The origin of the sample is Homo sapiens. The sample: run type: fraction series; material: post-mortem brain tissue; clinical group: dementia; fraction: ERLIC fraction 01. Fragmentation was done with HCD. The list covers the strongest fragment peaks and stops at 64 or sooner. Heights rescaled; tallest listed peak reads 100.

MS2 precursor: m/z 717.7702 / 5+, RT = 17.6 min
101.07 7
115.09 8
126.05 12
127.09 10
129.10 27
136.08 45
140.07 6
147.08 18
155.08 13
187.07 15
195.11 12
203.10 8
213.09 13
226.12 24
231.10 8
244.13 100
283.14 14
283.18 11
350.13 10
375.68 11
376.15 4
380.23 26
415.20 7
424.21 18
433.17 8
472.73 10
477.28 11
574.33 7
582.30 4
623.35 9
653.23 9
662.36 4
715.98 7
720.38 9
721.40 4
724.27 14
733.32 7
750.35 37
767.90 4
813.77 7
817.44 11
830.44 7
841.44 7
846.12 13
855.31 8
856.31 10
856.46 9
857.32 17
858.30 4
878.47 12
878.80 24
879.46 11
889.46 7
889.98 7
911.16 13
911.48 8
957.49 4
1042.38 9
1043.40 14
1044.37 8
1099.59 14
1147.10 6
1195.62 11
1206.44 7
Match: PGQSKNGGQPPPGQPKGPPPPPGQPQNGGQPPPGQPK as its M+1 isotope
Confidence: 0.60
Precursor neutral mass: 3583.815 Da (M+1 peak)
Ions assigned:
129.10  y1-H2O
878.80  y27+++ 13C
283.14  b3
155.08  b2
846.12  y26+++
878.47  y27+++
127.09  a2
623.35  y6
889.46  y18++
101.07  immonium Q
813.77  y25+++